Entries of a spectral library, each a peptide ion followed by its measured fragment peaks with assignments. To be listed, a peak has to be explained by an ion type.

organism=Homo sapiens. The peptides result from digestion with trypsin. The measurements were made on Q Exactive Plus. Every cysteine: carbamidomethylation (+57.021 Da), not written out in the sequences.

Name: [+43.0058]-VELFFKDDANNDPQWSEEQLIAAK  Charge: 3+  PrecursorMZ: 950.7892
120.081 44 immonium F
129.102 34 y1-H2O
143.081 54 b1
147.113 30 y1
159.091 63 immonium W
198.123 18 int. PQ-CO
201.124 9 y2-NH3
215.139 4 int. EL-CO
217.081 7 int. SE
218.150 30 y2
226.117 83 int. PQ
243.133 19 int. EL
259.090 5 int. EE
272.124 99 b2
289.186 76 y3
295.143 4 int. FF
341.145 8 int. DPQ
357.214 9 a3
369.139 7 int. EEQ-H2O
385.208 72 b3
387.153 5 int. EEQ
402.271 31 y4
412.195 8 int. PQW
515.357 9 y5
532.277 28 b4
700.359 52 y12^2
901.499 20 y8
988.528 100 y9
1174.611 94 y10
1399.728 38 y12
Estimated probability: 90%

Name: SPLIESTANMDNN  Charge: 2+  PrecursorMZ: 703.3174
133.061 46 y1
157.097 28 a2
167.081 6 b2-H2O
183.149 11 int. PL-CO
185.091 39 b2
211.144 32 int. PL
227.174 6 int. LI
230.076 58 y2-NH3
247.101 49 y2
280.166 8 b3-H2O
298.175 100 b3
345.101 8 y3-NH3
383.265 28 a4
411.258 34 b4
453.268 26 int. PLIE
493.172 7 y4
522.292 14 b5-H2O
540.300 44 b5
627.335 9 b6
710.375 14 b7-H2O
913.458 31 b9
Estimated probability: 99%